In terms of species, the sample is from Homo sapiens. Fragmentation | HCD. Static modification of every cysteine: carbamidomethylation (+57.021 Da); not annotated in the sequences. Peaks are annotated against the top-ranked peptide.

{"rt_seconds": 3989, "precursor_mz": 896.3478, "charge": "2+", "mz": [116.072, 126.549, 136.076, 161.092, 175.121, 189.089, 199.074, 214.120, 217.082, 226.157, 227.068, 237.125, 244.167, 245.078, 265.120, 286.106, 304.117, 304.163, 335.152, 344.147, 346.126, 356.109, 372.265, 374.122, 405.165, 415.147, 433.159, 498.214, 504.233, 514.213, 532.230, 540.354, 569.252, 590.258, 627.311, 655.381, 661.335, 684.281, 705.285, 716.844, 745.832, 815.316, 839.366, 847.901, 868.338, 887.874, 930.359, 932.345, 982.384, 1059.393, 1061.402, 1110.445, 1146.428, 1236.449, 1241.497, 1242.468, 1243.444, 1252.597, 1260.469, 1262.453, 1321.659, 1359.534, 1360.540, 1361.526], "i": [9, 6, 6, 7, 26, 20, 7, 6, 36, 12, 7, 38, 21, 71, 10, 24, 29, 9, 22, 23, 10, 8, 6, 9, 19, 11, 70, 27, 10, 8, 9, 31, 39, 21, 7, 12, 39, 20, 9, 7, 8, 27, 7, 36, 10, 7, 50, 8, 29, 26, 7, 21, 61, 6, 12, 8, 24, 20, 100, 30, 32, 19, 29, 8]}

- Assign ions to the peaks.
  175.121 (y1 +R) | 335.152 (y2 +C) | 498.214 (y3 +Y) | 569.252 (y4 +A) | 684.281 (y5 +D) | 815.316 (y6 +M) | 930.359 (y7 +D) | 1059.393 (y8 +E) | 1146.428 (y9 +S) | 1260.469 (y10 +N) | 1359.534 (y11 +V) | 189.089 (b2 +ST) | 304.117 (b3 +D) | 433.159 (b4 +E) | 532.230 (b5 +V) | 1242.468 (y10-H2O) | 1243.444 (y10-NH3) | 286.106 (b3-H2O) | 415.147 (b4-H2O) | 514.213 (b5-H2O) | 161.092 (a2) | 405.165 (a4) | 504.233 (a5) | 199.074 (int TD-H2O) | 214.120 (int VN) | 217.082 (int TD) | 227.068 (int DE-H2O) | 245.078 (int DE) | 344.147 (int DEV) | 346.126 (int TDE) | 136.076 (Imm-Y) | 1360.540 (y11 M+1)

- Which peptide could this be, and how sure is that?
  STDEVNSEDMDAYCR
Estimated confidence: 0.99

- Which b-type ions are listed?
  b2, b3, b4 and b5.

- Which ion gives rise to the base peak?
  m/z 1260.469 is identified as y10, representing the last 10 residues (NSEDMDAYCR), charge 1+.

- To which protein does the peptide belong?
  Integrin beta-1 (ITGB1, P05556), residues 503 to 517.

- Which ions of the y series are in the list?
  y1, y2, y3, y4, y5, y6, y7, y8, y9, y10 and y11.